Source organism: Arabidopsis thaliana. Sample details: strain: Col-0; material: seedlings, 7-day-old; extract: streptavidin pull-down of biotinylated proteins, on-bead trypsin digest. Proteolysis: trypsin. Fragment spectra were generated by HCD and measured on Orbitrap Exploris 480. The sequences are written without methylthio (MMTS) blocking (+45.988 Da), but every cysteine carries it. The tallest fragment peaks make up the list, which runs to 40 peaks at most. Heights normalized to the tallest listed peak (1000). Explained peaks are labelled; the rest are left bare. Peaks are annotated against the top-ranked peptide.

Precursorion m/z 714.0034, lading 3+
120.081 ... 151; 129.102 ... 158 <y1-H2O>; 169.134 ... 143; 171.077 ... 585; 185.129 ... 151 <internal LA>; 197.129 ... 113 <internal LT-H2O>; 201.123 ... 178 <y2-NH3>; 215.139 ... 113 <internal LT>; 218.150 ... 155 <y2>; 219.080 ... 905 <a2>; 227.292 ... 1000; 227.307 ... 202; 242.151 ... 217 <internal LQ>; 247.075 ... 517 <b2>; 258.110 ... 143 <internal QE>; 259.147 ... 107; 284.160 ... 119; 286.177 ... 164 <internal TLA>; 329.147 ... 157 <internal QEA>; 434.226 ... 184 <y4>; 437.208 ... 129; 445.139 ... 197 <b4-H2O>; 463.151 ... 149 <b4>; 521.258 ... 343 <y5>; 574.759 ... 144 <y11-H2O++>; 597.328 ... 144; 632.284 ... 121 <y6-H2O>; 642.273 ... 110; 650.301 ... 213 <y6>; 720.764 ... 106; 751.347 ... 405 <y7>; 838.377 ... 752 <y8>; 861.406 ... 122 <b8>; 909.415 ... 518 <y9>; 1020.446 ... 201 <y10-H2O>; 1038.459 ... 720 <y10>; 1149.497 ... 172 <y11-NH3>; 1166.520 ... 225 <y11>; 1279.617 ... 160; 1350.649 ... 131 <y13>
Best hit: DMESLTLALQEASTESSEAK - 99%
Molecular formula: C87H146N22O38S
Monoisotopic mass: 2138.9889 Da
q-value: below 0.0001